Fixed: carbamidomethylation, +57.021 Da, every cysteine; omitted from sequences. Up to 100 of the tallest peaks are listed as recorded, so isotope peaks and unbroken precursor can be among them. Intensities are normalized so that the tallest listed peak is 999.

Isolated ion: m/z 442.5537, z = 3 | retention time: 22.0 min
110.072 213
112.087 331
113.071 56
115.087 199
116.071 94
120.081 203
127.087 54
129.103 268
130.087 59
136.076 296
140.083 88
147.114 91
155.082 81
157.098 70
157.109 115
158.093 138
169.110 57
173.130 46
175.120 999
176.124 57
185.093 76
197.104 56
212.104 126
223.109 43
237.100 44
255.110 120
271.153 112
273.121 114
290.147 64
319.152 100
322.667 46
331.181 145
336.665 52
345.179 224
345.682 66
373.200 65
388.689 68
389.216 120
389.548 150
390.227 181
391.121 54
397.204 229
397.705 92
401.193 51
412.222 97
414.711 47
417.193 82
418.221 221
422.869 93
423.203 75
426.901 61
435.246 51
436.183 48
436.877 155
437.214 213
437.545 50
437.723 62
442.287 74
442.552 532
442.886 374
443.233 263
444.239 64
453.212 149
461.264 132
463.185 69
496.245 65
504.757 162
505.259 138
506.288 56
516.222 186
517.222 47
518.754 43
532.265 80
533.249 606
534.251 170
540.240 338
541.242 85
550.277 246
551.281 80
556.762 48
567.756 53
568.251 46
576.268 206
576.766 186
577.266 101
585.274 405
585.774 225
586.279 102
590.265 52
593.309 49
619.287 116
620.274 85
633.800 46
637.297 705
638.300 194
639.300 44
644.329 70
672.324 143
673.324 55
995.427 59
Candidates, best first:
- RGGFDRPSYDR	high
Modified residues: none
Intensity explained: 68%
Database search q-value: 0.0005
From protein: YLP motif-containing protein 1 (YLPM1, P49750)
Protein positions: 1758-1768
Order not shown by the fragments: none
Marked peaks:
mz,ion
112.09,imm(R-NH3)
120.08,imm(F)
136.08,imm(Y)
157.10,internal-PS-CO
157.11,y(1)-H2O
158.09,y(1)-NH3
175.12,y(1)
176.12,y(1) 13C
185.09,internal-PS
197.10,b(2)-NH3
271.15,b(3)
273.12,y(2)-NH3
290.15,y(2)
319.15,y(5)^2
336.67,b(6)-NH3^2
345.18,b(6)^2
345.68,b(6)^2 13C
388.69,y(6)-NH3^2
390.23,a(4)
397.20,y(6)^2
397.71,y(6)^2 13C
401.19,b(4)-NH3
418.22,b(4)
436.18,y(3)-NH3
436.88,parent-NH3^3
437.21,parent-NH3^3 13C
437.55,parent-NH3^3 13C2
442.55,parent^3
442.89,parent^3 13C
453.21,y(3)
463.19,internal-PSYD
516.22,b(5)-NH3
517.22,b(5)-NH3 13C
518.75,b(9)^2
533.25,b(5)
534.25,b(5) 13C
540.24,y(4)
541.24,y(4) 13C
556.76,y(9)^2
567.76,b(10)-NH3^2
576.27,b(10)^2
576.77,b(10)^2 13C
577.27,b(10)^2 13C2
585.27,y(10)^2
585.77,y(10)^2 13C
586.28,y(10)^2 13C2
619.29,y(5)-H2O
620.27,y(5)-NH3
637.30,y(5)
638.30,y(5) 13C
639.30,y(5) 13C2
672.32,b(6)-NH3
673.32,b(6)-NH3 13C

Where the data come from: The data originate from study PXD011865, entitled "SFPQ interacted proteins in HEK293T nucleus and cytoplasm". The sample material stems from Homo sapiens. Recorded for this sample: strain: HEK293T; material: nuclear fraction; extract: anti-SFPQ immunoprecipitation. Digestion was done with trypsin. Recorded with HCD fragmentation (instrument: LTQ Orbitrap Elite).